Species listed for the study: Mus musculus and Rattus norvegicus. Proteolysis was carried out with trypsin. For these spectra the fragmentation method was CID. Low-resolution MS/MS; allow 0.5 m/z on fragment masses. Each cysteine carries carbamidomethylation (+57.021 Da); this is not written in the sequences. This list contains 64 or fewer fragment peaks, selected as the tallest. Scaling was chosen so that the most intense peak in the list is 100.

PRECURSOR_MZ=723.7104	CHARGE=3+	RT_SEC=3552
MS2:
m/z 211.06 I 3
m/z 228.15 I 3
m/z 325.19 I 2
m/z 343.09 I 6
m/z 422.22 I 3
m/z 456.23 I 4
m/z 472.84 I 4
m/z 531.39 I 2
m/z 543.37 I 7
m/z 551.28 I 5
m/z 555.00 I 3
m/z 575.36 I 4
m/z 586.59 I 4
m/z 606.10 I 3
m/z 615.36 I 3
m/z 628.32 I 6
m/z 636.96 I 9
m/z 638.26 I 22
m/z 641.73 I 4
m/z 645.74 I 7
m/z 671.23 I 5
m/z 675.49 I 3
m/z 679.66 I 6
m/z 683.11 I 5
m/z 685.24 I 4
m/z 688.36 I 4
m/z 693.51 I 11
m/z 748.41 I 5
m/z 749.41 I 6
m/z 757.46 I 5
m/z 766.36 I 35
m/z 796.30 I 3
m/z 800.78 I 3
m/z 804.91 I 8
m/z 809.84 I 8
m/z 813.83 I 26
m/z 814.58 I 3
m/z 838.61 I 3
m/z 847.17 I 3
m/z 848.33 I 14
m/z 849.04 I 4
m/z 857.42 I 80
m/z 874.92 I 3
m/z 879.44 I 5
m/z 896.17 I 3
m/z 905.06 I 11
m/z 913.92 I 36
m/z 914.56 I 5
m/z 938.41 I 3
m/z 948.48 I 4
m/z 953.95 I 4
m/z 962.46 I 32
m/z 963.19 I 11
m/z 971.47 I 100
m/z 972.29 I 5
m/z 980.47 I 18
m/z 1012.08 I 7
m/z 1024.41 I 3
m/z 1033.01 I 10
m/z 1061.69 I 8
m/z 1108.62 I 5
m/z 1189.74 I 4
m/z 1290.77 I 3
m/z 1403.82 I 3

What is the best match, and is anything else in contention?
NLDLSYNKLQTLQSEQFK [99%]

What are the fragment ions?
y16 2+: 971.47
y14 2+: 857.42
y15 2+: 913.92
y6: 766.36
y8-H2O or y16-H2O 2+: 962.46
y13 2+: 813.83
y5: 638.26
y8: 980.47
y14-H2O 2+: 848.33
y16-NH3 2+: 963.19
b12-H2O 2+: 693.51
y15-H2O 2+: 905.06
b11-H2O 2+: 636.96
b9: 1061.69
b14 2+: 809.84
y13-H2O 2+: 804.91
b17 2+: 1012.08
b11 2+: 645.74
b5: 543.37
y6-NH3: 749.41
b3: 343.09
y4: 551.28
y7: 879.44
y6-H2O: 748.41
y9: 1108.62
b10: 1189.74
b4: 456.23
b6-H2O: 688.36
b8: 948.48
b16 2+: 938.41
b2-NH3: 211.06
b11: 1290.77
y11 2+: 675.49
y9 2+: 555.00
b12: 1403.82
y3: 422.22
b2: 228.15
b3-H2O: 325.19
b9 2+: 531.39

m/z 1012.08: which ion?
Ion: b17 2+. m/z: 1012.08. Corresponds to the first 17 residues (NLDLSYNKLQTLQSEQF), charge 2+.

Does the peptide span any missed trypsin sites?
1, on the C-terminal side of K8.